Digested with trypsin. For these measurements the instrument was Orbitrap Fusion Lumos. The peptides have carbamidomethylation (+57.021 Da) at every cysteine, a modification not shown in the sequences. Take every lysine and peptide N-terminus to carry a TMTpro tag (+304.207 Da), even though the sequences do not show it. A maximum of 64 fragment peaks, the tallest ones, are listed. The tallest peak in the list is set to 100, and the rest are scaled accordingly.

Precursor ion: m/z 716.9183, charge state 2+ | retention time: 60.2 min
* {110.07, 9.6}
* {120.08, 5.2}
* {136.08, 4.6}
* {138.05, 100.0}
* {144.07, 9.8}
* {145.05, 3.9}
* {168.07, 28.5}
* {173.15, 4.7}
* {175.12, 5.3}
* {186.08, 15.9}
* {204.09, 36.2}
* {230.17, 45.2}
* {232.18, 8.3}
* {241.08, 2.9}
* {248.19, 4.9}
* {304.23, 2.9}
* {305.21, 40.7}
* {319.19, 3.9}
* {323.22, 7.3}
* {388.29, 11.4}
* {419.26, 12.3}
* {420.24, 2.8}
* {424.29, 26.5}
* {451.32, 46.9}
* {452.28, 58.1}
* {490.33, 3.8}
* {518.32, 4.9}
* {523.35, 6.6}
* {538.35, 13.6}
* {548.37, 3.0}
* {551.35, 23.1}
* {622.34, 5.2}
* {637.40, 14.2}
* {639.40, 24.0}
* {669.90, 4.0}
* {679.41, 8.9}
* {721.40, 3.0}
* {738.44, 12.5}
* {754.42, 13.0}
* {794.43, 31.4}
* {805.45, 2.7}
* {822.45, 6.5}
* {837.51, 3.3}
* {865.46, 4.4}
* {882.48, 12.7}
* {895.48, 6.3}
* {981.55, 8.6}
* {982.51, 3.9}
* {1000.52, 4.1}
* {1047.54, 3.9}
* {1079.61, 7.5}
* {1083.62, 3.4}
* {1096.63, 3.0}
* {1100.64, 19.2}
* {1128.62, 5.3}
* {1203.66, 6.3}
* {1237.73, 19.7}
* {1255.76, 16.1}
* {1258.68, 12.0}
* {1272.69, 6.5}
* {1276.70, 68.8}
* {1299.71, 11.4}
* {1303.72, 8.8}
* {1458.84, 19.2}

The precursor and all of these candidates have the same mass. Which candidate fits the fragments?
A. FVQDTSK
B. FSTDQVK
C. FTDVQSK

A, peptide FVQDTSK.

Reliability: near certain
Peak labels:
  120.08 imm F
  305.21 intact tag
  424.29 a1
  451.32 y1
  452.28 b1
  523.35 a2
  538.35 y2
  551.35 b2
  639.40 y3
  679.41 b3
  754.42 y4
  794.43 b4
  865.46 y5-NH3
  882.48 y5
  895.48 b5
  981.55 y6
  982.51 b6